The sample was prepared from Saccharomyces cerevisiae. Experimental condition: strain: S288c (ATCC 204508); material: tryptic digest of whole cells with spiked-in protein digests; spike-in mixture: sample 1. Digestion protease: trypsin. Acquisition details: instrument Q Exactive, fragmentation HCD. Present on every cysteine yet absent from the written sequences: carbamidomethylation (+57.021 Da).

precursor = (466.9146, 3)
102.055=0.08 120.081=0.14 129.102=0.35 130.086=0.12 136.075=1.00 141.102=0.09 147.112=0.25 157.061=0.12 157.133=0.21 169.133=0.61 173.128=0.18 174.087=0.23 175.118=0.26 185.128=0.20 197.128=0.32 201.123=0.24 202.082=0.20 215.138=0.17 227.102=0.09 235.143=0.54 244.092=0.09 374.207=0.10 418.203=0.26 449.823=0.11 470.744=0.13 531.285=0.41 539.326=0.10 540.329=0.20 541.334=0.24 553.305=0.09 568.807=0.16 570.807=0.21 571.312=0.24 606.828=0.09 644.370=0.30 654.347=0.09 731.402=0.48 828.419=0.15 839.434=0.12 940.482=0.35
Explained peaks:
  129.102 y1-H2O+
  130.086 y1-NH3+
  136.075 imm(Y)
  147.112 y1+
  235.143 a2+
  470.744 y8++
  553.305 y4+
  568.807 y10++
  654.347 y5+
  828.419 b8-H2O+
  839.434 y7+
  940.482 y8+
Proposed peptide: VYPVTGQTYSRK
Match confidence: 99%
Modifications: none
Cleavages seen: 6 of 11
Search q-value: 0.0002
Protein match: Adenylosuccinate lyase (ADE13, Q05911)
Position in protein: 232-243
Organism: Saccharomyces cerevisiae
Measured neutral mass: 1397.722 Da